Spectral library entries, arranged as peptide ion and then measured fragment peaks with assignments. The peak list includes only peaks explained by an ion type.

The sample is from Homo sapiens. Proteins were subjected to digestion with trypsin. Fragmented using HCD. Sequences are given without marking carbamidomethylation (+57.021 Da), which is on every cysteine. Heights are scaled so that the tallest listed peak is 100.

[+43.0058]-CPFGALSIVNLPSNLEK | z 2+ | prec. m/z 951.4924
687.366:100 "y6"
1013.562:63 "y9"
373.186:59 "PFGA internal"
849.973:59 "y16++"
1213.676:53 "y11"
486.270:39 "PFGAL internal"
914.492:38 "y8"
204.043:32 "b1"
576.222:30 "b5"
302.149:28 "PFG internal"
1326.761:26 "y12"
1126.644:22 "y10"
217.133:21 "PF-CO internal"
573.302:20 "PFGALS internal"
800.449:19 "y7"
1454.817:16 "y14"
176.048:16 "a1"
505.182:15 "b4"
245.128:13 "PF internal"
147.112:12 "y1"
133.043:10 "imm. C(cam)"
276.156:9 "y2"
120.081:8 "imm. F"
541.259:7 "PSNLE internal"
841.468:7 "y16-NH3++"
129.102:6 "y1-H2O"
1698.937:6 "y16"
301.095:6 "b2"
258.144:6 "y2-H2O"
389.241:6 "y3"
840.970:6 "y16-H2O++"
1397.801:6 "y13"
670.339:6 "y6-NH3"
448.164:5 "b3"
758.329:5 "b7-H2O"
412.218:5 "NLPS internal"
503.283:5 "y4"
130.086:4 "y1-NH3"
897.466:4 "y8-NH3"
Confidence: near certain

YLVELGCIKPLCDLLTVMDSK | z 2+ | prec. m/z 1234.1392
1391.695:100 "y12"
1519.790:51 "y13"
480.214:49 "y4"
234.145:45 "y2"
277.155:38 "b2"
680.330:35 "y6"
579.282:32 "y5"
948.490:30 "b8"
505.267:26 "b4"
1849.916:25 "y16"
1076.575:22 "b9"
349.173:22 "y3"
982.010:22 "y17++"
835.404:22 "b7"
1225.129:21 "prec-H2O++"
618.352:20 "b5"
1787.951:20 "b15"
249.160:20 "a2"
1561.779:19 "b13"
906.500:18 "y8"
1988.061:15 "b17"
1276.636:15 "y11-H2O"
215.140:14 "LT internal"
935.998:14 "b16-H2O++"
793.414:8 "y7"
2234.127:8 "b19"
201.124:8 "TV internal"
781.393:8 "b13++"
Confidence: near certain

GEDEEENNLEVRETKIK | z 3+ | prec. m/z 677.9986
923.964:100 "y15++ iso1"
801.426:91 "y13++"
187.071:91 "b2"
159.076:79 "a2"
923.462:76 "y15++"
736.906:75 "y12++"
129.102:50 "y1-H2O"
245.076:44 "ED internal"
147.113:39 "y1"
865.939:39 "y14++"
302.098:35 "b3"
672.379:29 "y11++"
260.195:28 "y2"
914.946:27 "y15-NH3++"
792.908:26 "y13-NH3++"
217.082:14 "ED-CO internal"
856.944:13 "y14-H2O++"
102.055:13 "imm. E"
728.386:11 "y12-NH3++"
437.276:11 "y7++"
284.087:10 "b3-H2O"
615.364:10 "y10++"
1002.600:10 "y8"
374.119:10 "EDE internal"
501.799:9 "y8++"
558.344:8 "y9++"
130.087:7 "y1-NH3"
356.111:7 "EDE-H2O internal"
Confidence: near certain

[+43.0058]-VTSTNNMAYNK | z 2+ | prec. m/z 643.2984
115.087:100 "a1"
143.081:88 "b1"
261.155:38 "y2"
1143.505:36 "y10"
129.102:36 "y1-H2O"
1042.459:34 "y9"
147.113:33 "y1"
244.128:30 "b2"
955.428:27 "y8"
495.258:25 "y4"
226.118:24 "b2-H2O"
424.221:23 "y3"
854.381:23 "y7"
136.076:18 "imm. Y"
626.292:16 "y5"
130.086:15 "y1-NH3"
740.338:13 "y6"
313.150:13 "b3-H2O"
189.087:11 "TS internal"
791.332:8 "b7"
Confidence: near certain